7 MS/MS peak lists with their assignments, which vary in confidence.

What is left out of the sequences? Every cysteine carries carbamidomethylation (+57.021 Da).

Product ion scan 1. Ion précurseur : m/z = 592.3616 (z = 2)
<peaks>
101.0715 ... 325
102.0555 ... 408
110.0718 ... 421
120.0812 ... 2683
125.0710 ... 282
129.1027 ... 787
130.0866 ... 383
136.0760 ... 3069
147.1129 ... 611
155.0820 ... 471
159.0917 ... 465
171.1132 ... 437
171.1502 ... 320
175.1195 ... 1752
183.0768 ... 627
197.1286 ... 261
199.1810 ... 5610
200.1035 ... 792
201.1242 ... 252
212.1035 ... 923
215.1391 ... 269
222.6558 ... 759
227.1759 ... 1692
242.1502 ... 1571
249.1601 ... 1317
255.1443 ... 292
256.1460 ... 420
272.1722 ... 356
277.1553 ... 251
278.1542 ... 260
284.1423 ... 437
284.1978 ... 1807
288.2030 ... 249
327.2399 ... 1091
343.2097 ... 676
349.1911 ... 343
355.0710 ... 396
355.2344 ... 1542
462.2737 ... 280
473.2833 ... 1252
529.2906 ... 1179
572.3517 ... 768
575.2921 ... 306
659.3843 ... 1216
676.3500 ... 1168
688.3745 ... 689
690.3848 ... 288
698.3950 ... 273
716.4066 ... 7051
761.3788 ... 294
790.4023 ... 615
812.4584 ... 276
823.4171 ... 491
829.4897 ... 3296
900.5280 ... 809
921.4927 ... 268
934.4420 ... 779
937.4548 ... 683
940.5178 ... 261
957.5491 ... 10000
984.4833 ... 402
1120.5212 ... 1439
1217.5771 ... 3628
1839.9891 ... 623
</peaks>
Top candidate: LIGALGSVGQLR
Conf.: 99%
Mods: none | Monoisotopic mass: 1182.7085 Da | Protein: Coatomer subunit gamma (Tb11.01.3740, Q382Z1)
Annotation:
<peaks>
101.0715 ... 325 imm Q
102.0555 ... 408 ?
110.0718 ... 421 ?
120.0812 ... 2683 ?
125.0710 ... 282 ?
129.1027 ... 787 ?
130.0866 ... 383 ?
136.0760 ... 3069 ?
147.1129 ... 611 ?
155.0820 ... 471 ?
159.0917 ... 465 ?
171.1132 ... 437 int(IG)
171.1502 ... 320 ?
175.1195 ... 1752 y1
183.0768 ... 627 ?
197.1286 ... 261 ?
199.1810 ... 5610 a2
200.1035 ... 792 ?
201.1242 ... 252 ?
212.1035 ... 923 ?
215.1391 ... 269 ?
222.6558 ... 759 ?
227.1759 ... 1692 b2
242.1502 ... 1571 int(QL)
249.1601 ... 1317 ?
255.1443 ... 292 ?
256.1460 ... 420 ?
272.1722 ... 356 ?
277.1553 ... 251 ?
278.1542 ... 260 ?
284.1423 ... 437 ?
284.1978 ... 1807 b3
288.2030 ... 249 y2
327.2399 ... 1091 a4
343.2097 ... 676 ?
349.1911 ... 343 ?
355.0710 ... 396 ?
355.2344 ... 1542 b4
462.2737 ... 280 ?
473.2833 ... 1252 y4
529.2906 ... 1179 ?
572.3517 ... 768 y5
575.2921 ... 306 ?
659.3843 ... 1216 y6
676.3500 ... 1168 ?
688.3745 ... 689 ?
690.3848 ... 288 ?
698.3950 ... 273 y7-H2O
716.4066 ... 7051 y7
761.3788 ... 294 ?
790.4023 ... 615 ?
812.4584 ... 276 y8-NH3
823.4171 ... 491 ?
829.4897 ... 3296 y8
900.5280 ... 809 y9
921.4927 ... 268 ?
934.4420 ... 779 ?
937.4548 ... 683 ?
940.5178 ... 261 y10-NH3
957.5491 ... 10000 y10
984.4833 ... 402 ?
1120.5212 ... 1439 ?
1217.5771 ... 3628 ?
1839.9891 ... 623 ?
</peaks>

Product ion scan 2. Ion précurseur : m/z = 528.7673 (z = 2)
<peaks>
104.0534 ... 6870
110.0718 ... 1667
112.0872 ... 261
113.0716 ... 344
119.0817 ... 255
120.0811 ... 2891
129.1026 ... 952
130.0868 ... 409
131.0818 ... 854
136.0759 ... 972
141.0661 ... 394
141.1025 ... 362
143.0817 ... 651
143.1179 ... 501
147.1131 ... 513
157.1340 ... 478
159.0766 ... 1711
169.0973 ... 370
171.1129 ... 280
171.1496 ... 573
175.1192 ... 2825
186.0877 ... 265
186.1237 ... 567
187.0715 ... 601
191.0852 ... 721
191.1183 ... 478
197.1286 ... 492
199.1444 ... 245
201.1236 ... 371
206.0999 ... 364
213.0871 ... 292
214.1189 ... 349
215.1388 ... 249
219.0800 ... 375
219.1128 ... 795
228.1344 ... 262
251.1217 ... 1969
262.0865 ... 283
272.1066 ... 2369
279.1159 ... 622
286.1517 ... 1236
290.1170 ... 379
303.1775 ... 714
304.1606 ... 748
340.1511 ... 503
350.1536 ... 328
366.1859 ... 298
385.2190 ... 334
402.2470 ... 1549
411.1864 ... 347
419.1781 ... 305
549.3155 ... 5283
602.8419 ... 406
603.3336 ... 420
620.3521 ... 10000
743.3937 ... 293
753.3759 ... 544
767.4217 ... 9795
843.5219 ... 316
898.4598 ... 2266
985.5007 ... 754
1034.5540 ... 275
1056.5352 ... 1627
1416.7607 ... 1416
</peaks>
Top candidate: ASMFAFVQR
Conf.: 99%
Mods: none | Monoisotopic mass: 1055.5222 Da
Annotation:
<peaks>
104.0534 ... 6870 imm M
110.0718 ... 1667 ?
112.0872 ... 261 imm R-NH3
113.0716 ... 344 ?
119.0817 ... 255 ?
120.0811 ... 2891 imm F
129.1026 ... 952 ?
130.0868 ... 409 ?
131.0818 ... 854 a2
136.0759 ... 972 ?
141.0661 ... 394 b2-H2O
141.1025 ... 362 ?
143.0817 ... 651 ?
143.1179 ... 501 ?
147.1131 ... 513 ?
157.1340 ... 478 ?
159.0766 ... 1711 b2
169.0973 ... 370 ?
171.1129 ... 280 ?
171.1496 ... 573 ?
175.1192 ... 2825 y1
186.0877 ... 265 ?
186.1237 ... 567 ?
187.0715 ... 601 ?
191.0852 ... 721 int(SM-CO)
191.1183 ... 478 int(FA-CO)
197.1286 ... 492 ?
199.1444 ... 245 ?
201.1236 ... 371 ?
206.0999 ... 364 ?
213.0871 ... 292 ?
214.1189 ... 349 ?
215.1388 ... 249 ?
219.0800 ... 375 int(SM)
219.1128 ... 795 int(FA)
228.1344 ... 262 int(VQ)
251.1217 ... 1969 int(MF-CO)
262.0865 ... 283 ?
272.1066 ... 2369 b3-H2O
279.1159 ... 622 int(MF)
286.1517 ... 1236 y2-NH3
290.1170 ... 379 b3
303.1775 ... 714 y2
304.1606 ... 748 ?
340.1511 ... 503 ?
350.1536 ... 328 int(MFA)
366.1859 ... 298 ?
385.2190 ... 334 y3-NH3
402.2470 ... 1549 y3
411.1864 ... 347 ?
419.1781 ... 305 b4-H2O
549.3155 ... 5283 y4
602.8419 ... 406 ?
603.3336 ... 420 ?
620.3521 ... 10000 y5
743.3937 ... 293 ?
753.3759 ... 544 ?
767.4217 ... 9795 y6
843.5219 ... 316 ?
898.4598 ... 2266 y7
985.5007 ... 754 y8
1034.5540 ... 275 ?
1056.5352 ... 1627 prec
1416.7607 ... 1416 ?
</peaks>

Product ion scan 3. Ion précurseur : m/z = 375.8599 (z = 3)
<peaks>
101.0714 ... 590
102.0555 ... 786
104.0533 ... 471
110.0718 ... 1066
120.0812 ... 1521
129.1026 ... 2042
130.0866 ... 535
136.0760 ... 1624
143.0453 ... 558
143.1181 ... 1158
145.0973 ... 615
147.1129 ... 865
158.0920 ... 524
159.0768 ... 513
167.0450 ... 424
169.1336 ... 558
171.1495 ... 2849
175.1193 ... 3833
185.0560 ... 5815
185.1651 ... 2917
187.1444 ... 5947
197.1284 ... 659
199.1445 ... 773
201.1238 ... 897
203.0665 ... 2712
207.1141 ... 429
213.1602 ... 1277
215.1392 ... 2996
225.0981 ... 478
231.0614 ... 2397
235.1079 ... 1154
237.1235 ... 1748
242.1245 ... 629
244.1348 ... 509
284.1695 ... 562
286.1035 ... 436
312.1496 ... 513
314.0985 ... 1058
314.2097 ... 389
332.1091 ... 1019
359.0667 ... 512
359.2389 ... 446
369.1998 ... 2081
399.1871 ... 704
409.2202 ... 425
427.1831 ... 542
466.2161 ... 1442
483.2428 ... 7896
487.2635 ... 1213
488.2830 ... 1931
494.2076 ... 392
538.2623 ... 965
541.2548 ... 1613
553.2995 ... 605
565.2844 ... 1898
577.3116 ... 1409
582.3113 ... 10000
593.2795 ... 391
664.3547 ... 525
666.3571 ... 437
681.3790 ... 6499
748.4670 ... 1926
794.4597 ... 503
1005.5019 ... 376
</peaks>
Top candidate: DDTLVVNGHR
Conf.: 99%
Mods: none | Monoisotopic mass: 1124.5574 Da | Protein: Glyceraldehyde-3-phosphate dehydrogenase, glycosomal (P22512)
Annotation:
<peaks>
101.0714 ... 590 ?
102.0555 ... 786 ?
104.0533 ... 471 ?
110.0718 ... 1066 imm H
120.0812 ... 1521 ?
129.1026 ... 2042 ?
130.0866 ... 535 ?
136.0760 ... 1624 ?
143.0453 ... 558 ?
143.1181 ... 1158 ?
145.0973 ... 615 ?
147.1129 ... 865 ?
158.0920 ... 524 y1-NH3
159.0768 ... 513 ?
167.0450 ... 424 ?
169.1336 ... 558 ?
171.1495 ... 2849 int(VV-CO)
175.1193 ... 3833 y1
185.0560 ... 5815 ?
185.1651 ... 2917 int(LV-CO)
187.1444 ... 5947 int(TL-CO)
197.1284 ... 659 int(TL-H2O)
199.1445 ... 773 int(VV)
201.1238 ... 897 ?
203.0665 ... 2712 a2
207.1141 ... 429 ?
213.1602 ... 1277 int(LV)
215.1392 ... 2996 int(TL)
225.0981 ... 478 ?
231.0614 ... 2397 b2
235.1079 ... 1154 ?
237.1235 ... 1748 ?
242.1245 ... 629 y4(2+)
244.1348 ... 509 ?
284.1695 ... 562 ?
286.1035 ... 436 ?
312.1496 ... 513 ?
314.0985 ... 1058 b3-H2O
314.2097 ... 389 int(TLV)
332.1091 ... 1019 b3
359.0667 ... 512 ?
359.2389 ... 446 ?
369.1998 ... 2081 y3
399.1871 ... 704 ?
409.2202 ... 425 ?
427.1831 ... 542 b4-H2O
466.2161 ... 1442 y4-NH3
483.2428 ... 7896 y4
487.2635 ... 1213 ?
488.2830 ... 1931 ?
494.2076 ... 392 ?
538.2623 ... 965 ?
541.2548 ... 1613 ?
553.2995 ... 605 ?
565.2844 ... 1898 y5-NH3
577.3116 ... 1409 ?
582.3113 ... 10000 y5
593.2795 ... 391 ?
664.3547 ... 525 y6-NH3
666.3571 ... 437 ?
681.3790 ... 6499 y6
748.4670 ... 1926 ?
794.4597 ... 503 y7
1005.5019 ... 376 ?
</peaks>

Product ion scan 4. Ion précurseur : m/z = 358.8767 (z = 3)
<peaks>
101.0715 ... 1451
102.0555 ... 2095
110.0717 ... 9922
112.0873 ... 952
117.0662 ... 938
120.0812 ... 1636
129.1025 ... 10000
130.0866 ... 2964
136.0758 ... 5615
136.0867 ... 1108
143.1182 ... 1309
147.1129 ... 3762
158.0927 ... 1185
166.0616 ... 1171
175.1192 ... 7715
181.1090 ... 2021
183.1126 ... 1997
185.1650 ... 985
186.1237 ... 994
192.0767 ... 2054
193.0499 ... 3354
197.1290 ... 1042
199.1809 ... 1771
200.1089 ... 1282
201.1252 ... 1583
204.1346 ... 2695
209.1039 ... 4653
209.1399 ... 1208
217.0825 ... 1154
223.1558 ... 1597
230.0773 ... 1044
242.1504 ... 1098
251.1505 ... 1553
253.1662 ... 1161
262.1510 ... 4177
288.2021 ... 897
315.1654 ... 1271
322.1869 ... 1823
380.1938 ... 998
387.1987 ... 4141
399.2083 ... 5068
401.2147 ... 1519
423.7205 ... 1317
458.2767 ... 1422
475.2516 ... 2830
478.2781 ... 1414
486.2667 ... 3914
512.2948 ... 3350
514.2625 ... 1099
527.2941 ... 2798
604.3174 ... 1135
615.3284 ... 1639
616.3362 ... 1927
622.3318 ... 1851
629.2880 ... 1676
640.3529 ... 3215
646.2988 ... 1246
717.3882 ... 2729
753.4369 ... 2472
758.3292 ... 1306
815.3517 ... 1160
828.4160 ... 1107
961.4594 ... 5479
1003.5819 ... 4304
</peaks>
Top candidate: AHILQIHSR
Conf.: 99%
Mods: none | Monoisotopic mass: 1073.6094 Da | Protein: Proteasome regulatory ATPase subunit 5 (Tb07.22O10.660, Q57XL9)
Annotation:
<peaks>
101.0715 ... 1451 imm Q
102.0555 ... 2095 ?
110.0717 ... 9922 imm H
112.0873 ... 952 imm R-NH3
117.0662 ... 938 ?
120.0812 ... 1636 ?
129.1025 ... 10000 ?
130.0866 ... 2964 ?
136.0758 ... 5615 ?
136.0867 ... 1108 ?
143.1182 ... 1309 ?
147.1129 ... 3762 ?
158.0927 ... 1185 y1-NH3
166.0616 ... 1171 ?
175.1192 ... 7715 y1
181.1090 ... 2021 a2
183.1126 ... 1997 ?
185.1650 ... 985 ?
186.1237 ... 994 ?
192.0767 ... 2054 ?
193.0499 ... 3354 ?
197.1290 ... 1042 ?
199.1809 ... 1771 ?
200.1089 ... 1282 y3(2+)
201.1252 ... 1583 ?
204.1346 ... 2695 ?
209.1039 ... 4653 b2
209.1399 ... 1208 ?
217.0825 ... 1154 ?
223.1558 ... 1597 ?
230.0773 ... 1044 ?
242.1504 ... 1098 ?
251.1505 ... 1553 ?
253.1662 ... 1161 ?
262.1510 ... 4177 y2
288.2021 ... 897 ?
315.1654 ... 1271 ?
322.1869 ... 1823 b3
380.1938 ... 998 ?
387.1987 ... 4141 ?
399.2083 ... 5068 y3
401.2147 ... 1519 ?
423.7205 ... 1317 ?
458.2767 ... 1422 ?
475.2516 ... 2830 ?
478.2781 ... 1414 ?
486.2667 ... 3914 ?
512.2948 ... 3350 y4
514.2625 ... 1099 ?
527.2941 ... 2798 ?
604.3174 ... 1135 ?
615.3284 ... 1639 ?
616.3362 ... 1927 ?
622.3318 ... 1851 ?
629.2880 ... 1676 ?
640.3529 ... 3215 y5
646.2988 ... 1246 ?
717.3882 ... 2729 ?
753.4369 ... 2472 y6
758.3292 ... 1306 ?
815.3517 ... 1160 ?
828.4160 ... 1107 ?
961.4594 ... 5479 ?
1003.5819 ... 4304 y8
</peaks>

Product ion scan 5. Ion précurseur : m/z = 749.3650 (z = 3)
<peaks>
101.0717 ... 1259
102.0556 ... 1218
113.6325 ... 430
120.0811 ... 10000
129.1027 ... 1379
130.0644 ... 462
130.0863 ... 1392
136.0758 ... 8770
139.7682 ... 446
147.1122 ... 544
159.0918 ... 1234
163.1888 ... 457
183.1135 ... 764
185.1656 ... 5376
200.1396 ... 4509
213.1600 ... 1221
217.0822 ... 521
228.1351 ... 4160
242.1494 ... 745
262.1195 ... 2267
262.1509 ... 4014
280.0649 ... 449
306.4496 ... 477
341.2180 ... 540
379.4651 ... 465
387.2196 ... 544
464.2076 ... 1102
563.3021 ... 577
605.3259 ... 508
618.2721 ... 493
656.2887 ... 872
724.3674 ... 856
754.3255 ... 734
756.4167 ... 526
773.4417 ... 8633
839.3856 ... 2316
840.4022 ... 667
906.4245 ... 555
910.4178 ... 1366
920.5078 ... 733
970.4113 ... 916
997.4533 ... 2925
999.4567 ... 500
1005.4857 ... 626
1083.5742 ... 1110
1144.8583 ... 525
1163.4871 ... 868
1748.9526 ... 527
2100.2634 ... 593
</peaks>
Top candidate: FNVSETDLQEYFPLDTTVK
Conf.: 90%
Mods: none | Monoisotopic mass: 2245.0790 Da | Protein: Thimet oligopeptidase A, putative (Tb07.8P12.250, Q57U35)
Annotation:
<peaks>
101.0717 ... 1259 imm Q
102.0556 ... 1218 imm E
113.6325 ... 430 ?
120.0811 ... 10000 imm F
129.1027 ... 1379 y1-H2O
130.0644 ... 462 ?
130.0863 ... 1392 y1-NH3
136.0758 ... 8770 imm Y
139.7682 ... 446 ?
147.1122 ... 544 y1
159.0918 ... 1234 ?
163.1888 ... 457 ?
183.1135 ... 764 ?
185.1656 ... 5376 ?
200.1396 ... 4509 ?
213.1600 ... 1221 ?
217.0822 ... 521 int(SE)
228.1351 ... 4160 ?
242.1494 ... 745 int(LQ)
262.1195 ... 2267 b2
262.1509 ... 4014 ?
280.0649 ... 449 ?
306.4496 ... 477 ?
341.2180 ... 540 ?
379.4651 ... 465 ?
387.2196 ... 544 y7(2+)
464.2076 ... 1102 ?
563.3021 ... 577 y5
605.3259 ... 508 ?
618.2721 ... 493 ?
656.2887 ... 872 ?
724.3674 ... 856 ?
754.3255 ... 734 ?
756.4167 ... 526 y7-NH3
773.4417 ... 8633 y7
839.3856 ... 2316 ?
840.4022 ... 667 ?
906.4245 ... 555 b8
910.4178 ... 1366 ?
920.5078 ... 733 y8
970.4113 ... 916 ?
997.4533 ... 2925 ?
999.4567 ... 500 ?
1005.4857 ... 626 ?
1083.5742 ... 1110 y9
1144.8583 ... 525 ?
1163.4871 ... 868 ?
1748.9526 ... 527 ?
2100.2634 ... 593 ?
</peaks>

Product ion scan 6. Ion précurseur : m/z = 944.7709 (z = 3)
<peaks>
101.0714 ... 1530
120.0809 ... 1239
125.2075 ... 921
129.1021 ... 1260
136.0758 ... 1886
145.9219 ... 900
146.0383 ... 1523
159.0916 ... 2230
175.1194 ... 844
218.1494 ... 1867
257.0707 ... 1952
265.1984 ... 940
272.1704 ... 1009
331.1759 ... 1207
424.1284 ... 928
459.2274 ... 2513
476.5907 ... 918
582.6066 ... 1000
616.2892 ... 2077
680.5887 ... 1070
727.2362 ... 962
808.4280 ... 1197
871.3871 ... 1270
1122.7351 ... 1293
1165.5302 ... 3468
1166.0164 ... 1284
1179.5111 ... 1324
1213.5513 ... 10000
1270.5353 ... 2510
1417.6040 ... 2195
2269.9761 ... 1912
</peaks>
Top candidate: TPIM[Oxidation]GSIGDQQSALFGNMCFEKGEAK
Conf.: 90%
Mods: oxidation on M4 | Monoisotopic mass: 2831.2928 Da | Protein: Glycerol kinase, glycosomal (GK, Q9NJP9)
Annotation:
<peaks>
101.0714 ... 1530 imm Q
120.0809 ... 1239 imm F
125.2075 ... 921 ?
129.1021 ... 1260 y1-H2O
136.0758 ... 1886 ?
145.9219 ... 900 ?
146.0383 ... 1523 ?
159.0916 ... 2230 ?
175.1194 ... 844 ?
218.1494 ... 1867 y2
257.0707 ... 1952 ?
265.1984 ... 940 ?
272.1704 ... 1009 ?
331.1759 ... 1207 y6(2+)
424.1284 ... 928 ?
459.2274 ... 2513 b4
476.5907 ... 918 ?
582.6066 ... 1000 ?
616.2892 ... 2077 ?
680.5887 ... 1070 ?
727.2362 ... 962 ?
808.4280 ... 1197 y7
871.3871 ... 1270 ?
1122.7351 ... 1293 ?
1165.5302 ... 3468 ?
1166.0164 ... 1284 ?
1179.5111 ... 1324 ?
1213.5513 ... 10000 y10
1270.5353 ... 2510 y11
1417.6040 ... 2195 y12
2269.9761 ... 1912 ?
</peaks>

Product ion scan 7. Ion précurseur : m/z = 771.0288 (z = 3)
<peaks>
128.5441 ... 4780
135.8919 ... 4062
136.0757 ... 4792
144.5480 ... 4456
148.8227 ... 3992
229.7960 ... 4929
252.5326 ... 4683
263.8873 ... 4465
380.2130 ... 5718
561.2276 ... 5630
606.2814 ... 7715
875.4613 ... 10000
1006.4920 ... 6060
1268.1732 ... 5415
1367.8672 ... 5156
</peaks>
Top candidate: NNFDTPTAMEAIMGLVSETNR
Conf.: 60%
Annotation:
<peaks>
128.5441 ... 4780 ?
135.8919 ... 4062 ?
136.0757 ... 4792 ?
144.5480 ... 4456 ?
148.8227 ... 3992 ?
229.7960 ... 4929 ?
252.5326 ... 4683 ?
263.8873 ... 4465 ?
380.2130 ... 5718 ?
561.2276 ... 5630 ?
606.2814 ... 7715 y5
875.4613 ... 10000 y8
1006.4920 ... 6060 y9
1268.1732 ... 5415 ?
1367.8672 ... 5156 ?
</peaks>

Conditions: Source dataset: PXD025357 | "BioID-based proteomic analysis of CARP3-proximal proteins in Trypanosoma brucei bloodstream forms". Species: Trypanosoma brucei. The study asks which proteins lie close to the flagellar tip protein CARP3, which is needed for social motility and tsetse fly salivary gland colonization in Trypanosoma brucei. Protein digestion was performed with trypsin. Instrument for these spectra: Q Exactive. Fragment m/z values are singly charged equivalents where a charge could be assigned, and as recorded otherwise.